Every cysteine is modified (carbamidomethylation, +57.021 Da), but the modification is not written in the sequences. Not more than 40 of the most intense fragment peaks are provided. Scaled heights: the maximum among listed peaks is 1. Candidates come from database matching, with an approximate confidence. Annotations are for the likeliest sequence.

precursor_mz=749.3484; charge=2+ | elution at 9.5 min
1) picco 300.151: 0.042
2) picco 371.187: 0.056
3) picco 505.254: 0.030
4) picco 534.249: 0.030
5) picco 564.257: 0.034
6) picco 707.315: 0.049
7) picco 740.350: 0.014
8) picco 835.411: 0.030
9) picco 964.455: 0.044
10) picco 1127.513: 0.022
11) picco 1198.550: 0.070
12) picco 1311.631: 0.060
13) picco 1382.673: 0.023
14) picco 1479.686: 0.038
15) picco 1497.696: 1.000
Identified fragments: 505.254 [y5], 707.315 [y7 +SD], 835.411 [y8 +K], 964.455 [y9 +E], 1127.513 [y10 +Y], 564.257 [y10^2+], 1198.550 [y11 +A], 1311.631 [y12 +L], 1382.673 [y13 +A], 300.151 [b3 +DAL], 371.187 [b4 +A], 534.249 [b5 +Y], 740.350 [p-18^2+], 1497.696 [p]
Call: DALAYEKSDSEAAK 0.99
Modified residues: none; Calculated monoisotopic mass: 1496.6995 Da; Precursor mass error: -11.5 ppm; Matched intensity: 98%; Order taken from the database: S8-D9, S10-K14

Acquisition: The peptides result from digestion with trypsin.